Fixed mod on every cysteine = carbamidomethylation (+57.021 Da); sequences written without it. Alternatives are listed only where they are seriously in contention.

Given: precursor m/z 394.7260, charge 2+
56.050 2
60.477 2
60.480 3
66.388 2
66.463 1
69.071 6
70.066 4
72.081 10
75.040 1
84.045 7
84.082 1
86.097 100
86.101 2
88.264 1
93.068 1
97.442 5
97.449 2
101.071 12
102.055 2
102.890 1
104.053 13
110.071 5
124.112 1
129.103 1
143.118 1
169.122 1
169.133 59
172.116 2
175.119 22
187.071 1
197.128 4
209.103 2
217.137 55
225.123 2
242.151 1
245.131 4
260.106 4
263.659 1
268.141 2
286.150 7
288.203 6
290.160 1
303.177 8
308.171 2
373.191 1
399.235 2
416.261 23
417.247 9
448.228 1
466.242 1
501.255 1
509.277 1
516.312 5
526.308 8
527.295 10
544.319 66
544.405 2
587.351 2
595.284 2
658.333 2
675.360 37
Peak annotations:
72.081  immonium V
84.045  immonium Q-NH3
86.097  immonium L/I
101.071  immonium Q
104.053  immonium M
175.119  y1
217.137  a2
242.151  internal-AAV
245.131  b2
260.106  internal-MQ
373.191  b3
399.235  y4-NH3
416.261  y4
527.295  y5-NH3
544.319  y5
658.333  y6-NH3
675.360  y6
Sequence: LMQAAVR
Match confidence: 60%

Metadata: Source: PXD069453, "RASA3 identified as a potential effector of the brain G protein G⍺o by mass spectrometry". The sample derives from Mus musculus. Recorded for this sample: material: whole brain lysate immunoprecipitate; treatment: control IgG IP; extract: gel plug in-gel tryptic digest. Cleavage enzyme: trypsin. Instrument: Q Exactive Plus (fragmentation by HCD).